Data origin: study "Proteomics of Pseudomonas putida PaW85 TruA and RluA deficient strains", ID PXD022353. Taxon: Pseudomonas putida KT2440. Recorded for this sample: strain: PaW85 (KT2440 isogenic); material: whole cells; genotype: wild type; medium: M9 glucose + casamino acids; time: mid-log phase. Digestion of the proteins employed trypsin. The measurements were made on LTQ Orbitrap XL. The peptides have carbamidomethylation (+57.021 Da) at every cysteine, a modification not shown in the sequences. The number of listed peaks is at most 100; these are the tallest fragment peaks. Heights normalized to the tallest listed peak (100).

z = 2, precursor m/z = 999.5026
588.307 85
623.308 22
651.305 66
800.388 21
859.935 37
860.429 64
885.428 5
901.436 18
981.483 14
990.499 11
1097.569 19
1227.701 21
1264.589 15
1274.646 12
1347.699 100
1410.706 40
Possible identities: {"ALEAEHPHLVTPDSPTQR": 0.90}
Modifications: none | Theoretical neutral mass: 1996.9967 Da | Precursor error: -3.0 ppm | Species: Pseudomonas putida
Assigned peaks:
588.307: y5
800.388: y7 +PD
901.436: y8 +T
1347.699: y12
651.305: b6
885.428: b8 +PH
1097.569: b10 +LV
1410.706: b13 +TPD
990.499: precursor-H2O 2+